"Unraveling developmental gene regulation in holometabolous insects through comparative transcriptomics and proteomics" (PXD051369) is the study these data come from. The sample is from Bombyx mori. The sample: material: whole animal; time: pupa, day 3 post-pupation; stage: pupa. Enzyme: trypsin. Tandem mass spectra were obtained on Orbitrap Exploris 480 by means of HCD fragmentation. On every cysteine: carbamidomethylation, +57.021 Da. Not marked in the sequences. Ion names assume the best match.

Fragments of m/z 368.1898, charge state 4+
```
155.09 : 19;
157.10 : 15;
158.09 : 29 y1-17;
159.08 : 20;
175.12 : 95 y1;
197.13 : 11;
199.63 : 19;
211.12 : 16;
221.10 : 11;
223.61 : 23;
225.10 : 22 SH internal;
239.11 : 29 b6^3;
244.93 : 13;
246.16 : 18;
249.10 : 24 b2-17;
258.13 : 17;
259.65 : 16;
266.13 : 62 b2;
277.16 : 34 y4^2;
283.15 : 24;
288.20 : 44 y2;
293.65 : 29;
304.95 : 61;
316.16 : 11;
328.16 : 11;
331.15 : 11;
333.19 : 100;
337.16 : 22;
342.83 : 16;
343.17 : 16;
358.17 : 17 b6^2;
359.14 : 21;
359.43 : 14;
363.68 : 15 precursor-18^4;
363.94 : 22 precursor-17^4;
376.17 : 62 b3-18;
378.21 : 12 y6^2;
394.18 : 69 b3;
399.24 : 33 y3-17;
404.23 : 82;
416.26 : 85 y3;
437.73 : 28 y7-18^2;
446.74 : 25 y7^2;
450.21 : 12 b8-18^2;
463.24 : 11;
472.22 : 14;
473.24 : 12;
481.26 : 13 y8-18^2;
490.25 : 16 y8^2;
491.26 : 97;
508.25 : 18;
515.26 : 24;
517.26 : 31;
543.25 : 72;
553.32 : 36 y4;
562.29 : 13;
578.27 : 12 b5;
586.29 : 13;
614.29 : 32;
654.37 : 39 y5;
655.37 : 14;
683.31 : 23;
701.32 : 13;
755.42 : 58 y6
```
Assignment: HQQPSHTTHQIR (confidence 99%)
Elemental formula: C61H96N24O19
Precursor mass error: +1.2 ppm
Intensity explained: 47%
Backbone bonds with an ion: 10 of 11
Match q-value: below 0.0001
From protein: 97 kDa heat shock protein (101745384, A0A8R2C6R9)
Protein positions: 775-786
Taxon: Bombyx mori
Residues the ladder does not order: H1-Q2
Another precursor seems to contribute: AGREEASASAR/3 at m/z 368.85, with y2 246.16, y3 333.19, y4 404.23, y5 491.26, b5 543.25, y6 562.29, b6 614.29, b7 701.32